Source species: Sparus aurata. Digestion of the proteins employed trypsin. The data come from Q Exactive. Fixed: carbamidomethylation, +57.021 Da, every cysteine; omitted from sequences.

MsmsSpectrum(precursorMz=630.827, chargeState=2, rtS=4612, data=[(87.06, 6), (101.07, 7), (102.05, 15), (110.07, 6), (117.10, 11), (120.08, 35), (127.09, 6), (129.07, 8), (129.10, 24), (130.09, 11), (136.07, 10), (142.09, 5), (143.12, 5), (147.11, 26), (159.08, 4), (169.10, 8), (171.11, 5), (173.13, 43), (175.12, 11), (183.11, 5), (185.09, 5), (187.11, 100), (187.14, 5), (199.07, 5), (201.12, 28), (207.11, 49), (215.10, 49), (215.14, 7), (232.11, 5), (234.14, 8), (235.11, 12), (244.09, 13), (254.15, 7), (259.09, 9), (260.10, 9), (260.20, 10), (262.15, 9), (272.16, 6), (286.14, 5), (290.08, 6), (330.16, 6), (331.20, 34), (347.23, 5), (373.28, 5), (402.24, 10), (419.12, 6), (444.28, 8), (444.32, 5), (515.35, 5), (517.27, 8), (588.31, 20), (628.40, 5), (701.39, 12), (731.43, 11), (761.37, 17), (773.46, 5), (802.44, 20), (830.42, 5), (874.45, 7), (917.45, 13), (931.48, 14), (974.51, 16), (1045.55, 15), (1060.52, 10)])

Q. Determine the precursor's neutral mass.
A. That works out to 1259.639 Da: (m/z − 1.00728) × 2.

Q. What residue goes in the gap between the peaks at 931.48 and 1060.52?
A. Delta = 129.04; match: glutamate (E) (residue mass 129.04).

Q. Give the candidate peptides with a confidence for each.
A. SLEETLADVQR
Confidence: 99%

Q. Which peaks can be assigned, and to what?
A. 101.07 [immonium Q], 102.05 [immonium E], 173.13 [a2], 175.12 [y1], 183.11 [b2-H2O], 201.12 [b2], 330.16 [b3], 402.24 [y3], 517.27 [y4], 588.31 [y5], 701.39 [y6], 802.44 [y7], 931.48 [y8], 1060.52 [y9]
Probably mixed in: DVAGDASEAALLK [z=2] - 147.11 [y1], 215.10 [b2], 260.20 [y2], 286.14 [b3], 373.28 [y3], 444.32 [y4], 515.35 [y5], 731.43 [y7], 974.51 [y10], 1045.55 [y11]